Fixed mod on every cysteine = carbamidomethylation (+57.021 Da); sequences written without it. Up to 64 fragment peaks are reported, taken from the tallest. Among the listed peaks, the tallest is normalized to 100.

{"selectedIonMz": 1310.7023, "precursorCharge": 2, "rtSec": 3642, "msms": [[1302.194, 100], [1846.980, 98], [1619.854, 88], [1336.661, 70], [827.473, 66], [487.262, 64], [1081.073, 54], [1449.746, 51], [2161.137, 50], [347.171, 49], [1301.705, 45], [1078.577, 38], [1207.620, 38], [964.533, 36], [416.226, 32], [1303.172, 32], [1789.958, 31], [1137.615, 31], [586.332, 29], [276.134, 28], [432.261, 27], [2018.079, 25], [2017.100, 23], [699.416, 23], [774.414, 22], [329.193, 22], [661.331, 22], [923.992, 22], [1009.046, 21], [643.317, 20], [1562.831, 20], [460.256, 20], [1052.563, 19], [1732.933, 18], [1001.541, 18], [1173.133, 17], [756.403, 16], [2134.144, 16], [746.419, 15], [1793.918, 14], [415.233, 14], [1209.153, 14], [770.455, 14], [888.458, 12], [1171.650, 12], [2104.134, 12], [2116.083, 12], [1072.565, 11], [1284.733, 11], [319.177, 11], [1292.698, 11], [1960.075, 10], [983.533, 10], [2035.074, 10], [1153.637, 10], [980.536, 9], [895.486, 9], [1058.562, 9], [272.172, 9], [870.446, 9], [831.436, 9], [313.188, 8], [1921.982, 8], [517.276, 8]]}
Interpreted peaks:
mz,ion
272.172,y2 +PR
329.193,y3 +G
416.226,y4 +S
487.262,y5 +A
586.332,y6 +V
699.416,y7 +L
770.455,y8 +A
827.473,y9 +G
964.533,y10 +H
1078.577,y11 +N
1207.620,y12 +E
1336.661,y13 +E
1449.746,y14 +I
1562.831,y15 +L
1619.854,y16 +G
1732.933,y17 +L
1789.958,y18 +G
895.486,y18²⁺
1846.980,y19 +G
923.992,y19²⁺
1960.075,y20 +I
980.536,y20²⁺
2017.100,y21 +G
1009.046,y21²⁺
2104.134,y22 +S
1052.563,y22²⁺
2161.137,y23 +G
1081.073,y23²⁺
1137.615,y24²⁺ +I
1173.133,y25²⁺ +A
276.134,b3 +FGA
347.171,b4 +A
460.256,b5 +I
517.276,b6 +G
661.331,b8 +SG
774.414,b9 +I
831.436,b10 +G
888.458,b11 +G
1001.541,b12 +L
1058.562,b13 +G
1171.650,b14 +L
1284.733,b15 +I
1793.918,b19
1921.982,b21 +GA
2035.074,b22 +L
2134.144,b23 +V
1072.565,y23-NH3²⁺
643.317,b8-H2O
756.403,b9-H2O
870.446,b11-H2O
983.533,b12-H2O
1153.637,b14-H2O
319.177,a4
432.261,a5
746.419,a9
1302.194,prec-NH3²⁺
313.188,internal GAAI
2018.079,y21 M+1
Peptide call: FGAAIGSGIGGLGLIEENHGALVASGPR
Confidence: almost certain
Other contenders: none
Formula: C115H186N34O36 | Calculated monoisotopic mass: 2619.3769 Da | Error: +5.0 ppm | Intensity explained: 92% | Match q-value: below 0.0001 | Precursor neutral mass: 2619.390 Da

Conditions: Organism of origin: Photorhabdus laumondii. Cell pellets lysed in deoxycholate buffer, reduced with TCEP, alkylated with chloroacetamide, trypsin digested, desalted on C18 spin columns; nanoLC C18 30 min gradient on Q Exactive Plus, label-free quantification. Proteins were cut into peptides with trypsin.